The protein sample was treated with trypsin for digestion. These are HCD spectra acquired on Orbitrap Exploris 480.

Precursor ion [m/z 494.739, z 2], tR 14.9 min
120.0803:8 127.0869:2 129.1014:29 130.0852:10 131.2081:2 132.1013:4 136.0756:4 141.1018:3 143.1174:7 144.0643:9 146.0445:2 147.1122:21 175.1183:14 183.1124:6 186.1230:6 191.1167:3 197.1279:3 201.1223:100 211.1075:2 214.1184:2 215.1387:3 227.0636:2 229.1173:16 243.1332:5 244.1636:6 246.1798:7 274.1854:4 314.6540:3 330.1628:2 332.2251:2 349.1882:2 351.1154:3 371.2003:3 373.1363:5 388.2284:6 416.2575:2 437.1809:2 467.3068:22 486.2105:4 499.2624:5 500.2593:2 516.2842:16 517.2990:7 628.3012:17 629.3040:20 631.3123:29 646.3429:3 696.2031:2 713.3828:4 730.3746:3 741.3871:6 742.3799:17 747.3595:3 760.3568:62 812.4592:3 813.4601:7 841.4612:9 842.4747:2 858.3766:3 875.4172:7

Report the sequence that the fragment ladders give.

The precursor ion (m/z 494.739, charge 2+) has a neutral mass of 987.463 Da.

Beginning at water plus a proton (19.018), read the y ions from the C-terminus:
y1 175.1183: +156.1005 = R
y2 274.1854: +99.0671 = V
y3 388.2284: +114.0430 = N
y4 516.2842: +128.0558 = Q
y5 631.3123: +115.0281 = D
y6 760.3568: +129.0445 = E
Step from the last y ion to MH+: 228.11 = possibly D + L/I, or E + V

From these steps alone: <228.11>EDQNVR.

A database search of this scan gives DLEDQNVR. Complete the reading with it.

DL accounts for the 228.11 gap (calc. 228.111).
Its calculated mass is 987.462 Da, and the precursor gives 987.463.

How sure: 0.99
Assignments:
175.12,y1+
274.19,y2+
388.23,y3+
516.28,y4+
631.31,y5+
760.36,y6+
229.12,b2+
371.20,y3-NH3+
499.26,y4-NH3+
211.11,b2-H2O+
201.12,a2+
330.16,a3+
186.12,NV-CO internal
214.12,NV internal
215.14,LE-CO internal
243.13,LE internal
373.14,EDQ internal